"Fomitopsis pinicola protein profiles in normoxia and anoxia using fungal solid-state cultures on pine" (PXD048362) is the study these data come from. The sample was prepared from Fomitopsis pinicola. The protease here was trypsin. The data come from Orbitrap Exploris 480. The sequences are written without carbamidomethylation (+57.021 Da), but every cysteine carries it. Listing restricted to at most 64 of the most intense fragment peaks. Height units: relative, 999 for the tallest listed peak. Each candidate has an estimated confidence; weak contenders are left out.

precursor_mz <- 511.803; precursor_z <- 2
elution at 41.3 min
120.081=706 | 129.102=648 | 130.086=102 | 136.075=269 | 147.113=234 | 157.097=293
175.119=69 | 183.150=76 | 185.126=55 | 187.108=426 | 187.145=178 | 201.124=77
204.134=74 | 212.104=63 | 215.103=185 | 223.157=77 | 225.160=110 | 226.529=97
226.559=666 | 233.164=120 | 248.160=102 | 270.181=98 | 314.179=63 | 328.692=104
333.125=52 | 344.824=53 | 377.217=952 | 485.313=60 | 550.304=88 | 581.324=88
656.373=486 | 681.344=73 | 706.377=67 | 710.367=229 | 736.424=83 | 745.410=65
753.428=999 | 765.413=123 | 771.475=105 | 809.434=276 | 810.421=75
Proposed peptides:
1. GVLPPNLQGK, confident, 99%
Modifications: none; Molecular formula: C46H79N13O13; Calculated mass: 1021.5920 Da; Share of listed intensity explained: 51%; Bonds covered: 5 of 9; From protein: Uncharacterized protein (FOMPIDRAFT_124342, S8F960); Position in protein: 399-408; Measured neutral mass: 1021.591 Da; Order taken from the database: G1-V2, P5-Q8
Fragment annotation: a2 = 129.10, y1-17 = 130.09, y1 = 147.11, b2 = 157.10, y2-17 = 187.11, y2 = 204.13, int PN = 212.10, b3 = 270.18, y6^2 = 328.69, y7^2 = 377.22, y6 = 656.37, y7 = 753.43